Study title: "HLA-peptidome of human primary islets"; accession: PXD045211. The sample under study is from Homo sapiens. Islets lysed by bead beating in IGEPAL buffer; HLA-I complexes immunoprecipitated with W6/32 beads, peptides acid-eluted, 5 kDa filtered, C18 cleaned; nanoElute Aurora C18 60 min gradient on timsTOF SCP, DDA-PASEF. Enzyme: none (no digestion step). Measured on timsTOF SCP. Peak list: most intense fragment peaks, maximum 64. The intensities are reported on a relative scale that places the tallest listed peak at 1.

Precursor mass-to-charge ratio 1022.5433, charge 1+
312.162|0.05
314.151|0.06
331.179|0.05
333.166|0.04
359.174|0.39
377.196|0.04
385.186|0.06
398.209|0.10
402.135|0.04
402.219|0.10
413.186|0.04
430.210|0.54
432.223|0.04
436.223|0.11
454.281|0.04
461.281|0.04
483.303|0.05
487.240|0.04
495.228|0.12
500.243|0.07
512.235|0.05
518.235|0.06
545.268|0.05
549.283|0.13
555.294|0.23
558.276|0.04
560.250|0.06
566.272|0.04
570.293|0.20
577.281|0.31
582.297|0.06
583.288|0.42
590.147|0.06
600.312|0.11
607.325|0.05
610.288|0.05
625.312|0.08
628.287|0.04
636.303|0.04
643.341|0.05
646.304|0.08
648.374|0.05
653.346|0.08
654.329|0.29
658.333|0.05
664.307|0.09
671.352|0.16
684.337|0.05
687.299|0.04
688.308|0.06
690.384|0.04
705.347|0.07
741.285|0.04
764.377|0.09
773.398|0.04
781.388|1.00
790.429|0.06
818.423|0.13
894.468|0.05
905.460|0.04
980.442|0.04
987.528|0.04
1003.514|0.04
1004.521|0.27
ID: QLPNFAFSV
ID confidence: 99%
Calculated monoisotopic mass: 1021.5233 Da | Precursor error: +12.5 ppm | Cleavages seen: 8 of 8 | Protein's organism: Homo sapiens
Assigned peaks: 570.293 y5 | 684.337 y6 | 781.388 y7 | 894.468 y8 | 600.312 b5 | 671.352 b6 | 818.423 b7 | 905.460 b8 | 436.223 b4-NH3 | 582.297 b5-H2O | 583.288 b5-NH3 | 653.346 b6-H2O | 654.329 b6-NH3 | 790.429 a7 | 1004.521 parent-H2O | 359.174 internal PNF | 430.210 internal PNFA | 577.281 internal PNFAF | 664.307 internal PNFAFS